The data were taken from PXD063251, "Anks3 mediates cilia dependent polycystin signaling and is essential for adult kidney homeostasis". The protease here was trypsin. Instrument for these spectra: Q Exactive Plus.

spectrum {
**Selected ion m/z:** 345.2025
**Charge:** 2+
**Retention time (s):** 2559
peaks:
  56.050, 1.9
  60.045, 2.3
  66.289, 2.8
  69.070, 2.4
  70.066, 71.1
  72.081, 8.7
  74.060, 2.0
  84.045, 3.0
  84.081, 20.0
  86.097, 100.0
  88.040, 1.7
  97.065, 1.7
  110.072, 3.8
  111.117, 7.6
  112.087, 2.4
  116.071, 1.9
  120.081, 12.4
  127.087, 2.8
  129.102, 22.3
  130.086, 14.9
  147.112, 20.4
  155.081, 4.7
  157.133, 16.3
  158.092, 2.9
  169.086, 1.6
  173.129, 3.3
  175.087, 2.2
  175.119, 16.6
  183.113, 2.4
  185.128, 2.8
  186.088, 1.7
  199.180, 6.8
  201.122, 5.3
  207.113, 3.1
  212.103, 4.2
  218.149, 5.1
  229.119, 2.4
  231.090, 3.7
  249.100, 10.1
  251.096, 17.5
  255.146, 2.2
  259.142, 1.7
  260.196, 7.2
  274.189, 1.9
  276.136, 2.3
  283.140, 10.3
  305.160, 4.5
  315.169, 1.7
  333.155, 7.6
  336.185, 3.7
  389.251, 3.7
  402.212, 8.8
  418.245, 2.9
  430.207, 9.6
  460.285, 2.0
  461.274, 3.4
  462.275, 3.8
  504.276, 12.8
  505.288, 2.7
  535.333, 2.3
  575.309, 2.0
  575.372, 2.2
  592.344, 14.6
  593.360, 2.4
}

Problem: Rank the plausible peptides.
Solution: PGGAFIK (very strong)

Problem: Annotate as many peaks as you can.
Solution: immonium P (70.066) | immonium K-NH3 (84.081) | immonium L/I (86.097) | immonium F (120.081) | a2 (127.087) | y1-H2O (129.102) | y1-NH3 (130.086) | y1 (147.112) | b2 (155.081) | int(GGA) (186.088) | b3 (212.103) | a4 (255.146) | y2 (260.196) | int(GAF) (276.136) | b4 (283.140) | int(GGAF) (333.155) | y3-H2O (389.251) | a5 (402.212) | b5 (430.207) | y4-NH3 (461.274) | y6 (592.344)

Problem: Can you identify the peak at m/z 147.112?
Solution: The ion y1 gives the peak at m/z 147.112; it corresponds to the last residue (K), charge 1+.

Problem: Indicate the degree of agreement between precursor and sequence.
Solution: Calculation gives m/z 345.2027, hence an error of -0.5 ppm.

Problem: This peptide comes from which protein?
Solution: DBIRD complex subunit ZNF326 (Znf326, O88291), residues 248 to 254; it is shared, with other genes numbering 1.

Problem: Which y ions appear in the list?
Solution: y1, y2 and y6.